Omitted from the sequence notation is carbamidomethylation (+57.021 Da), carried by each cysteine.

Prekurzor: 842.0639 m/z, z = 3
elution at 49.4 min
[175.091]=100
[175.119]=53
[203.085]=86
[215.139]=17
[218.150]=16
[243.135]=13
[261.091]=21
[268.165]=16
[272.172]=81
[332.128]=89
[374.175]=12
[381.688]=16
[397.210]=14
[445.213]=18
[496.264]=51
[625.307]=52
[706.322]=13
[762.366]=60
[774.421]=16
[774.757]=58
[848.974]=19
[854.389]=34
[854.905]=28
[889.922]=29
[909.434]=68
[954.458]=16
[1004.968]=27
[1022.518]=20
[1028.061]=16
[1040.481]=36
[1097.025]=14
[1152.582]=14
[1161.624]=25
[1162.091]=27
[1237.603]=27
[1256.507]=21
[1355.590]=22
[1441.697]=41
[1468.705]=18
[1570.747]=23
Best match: AMELATEAHEGFSQIFHESHPR - 99%
Modified residues: none
Molecular formula: C110H162N32O35S
Cleavages seen: 15 of 21
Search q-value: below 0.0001
Organism: Streptomyces peucetius
Stretches of unproven order: A1-M2, T6-E7, A8-H9, G11-F12, S13-Q14, S19-H20
Marked peaks: 175.091 a2+, 175.119 y1+, 203.085 b2+, 215.139 internal EL-CO, 243.135 internal EL, 261.091 internal ME, 272.172 y2+, 332.128 b3+, 374.175 internal MEL, 381.688 y6++, 445.213 b4+, 496.264 y4+, 625.307 y5+, 762.366 y6+, 889.922 y15++, 909.434 y7+, 1004.968 y17++, 1022.518 y8+, 1040.481 y18++, 1097.025 y19++, 1237.603 y10+, 1441.697 y12+, 1570.747 y13+

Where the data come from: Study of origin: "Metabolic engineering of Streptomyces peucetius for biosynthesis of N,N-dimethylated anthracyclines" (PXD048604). The sample material stems from Streptomyces peucetius subsp. caesius. Protease used: trypsin. Acquisition: HCD on Q Exactive HF.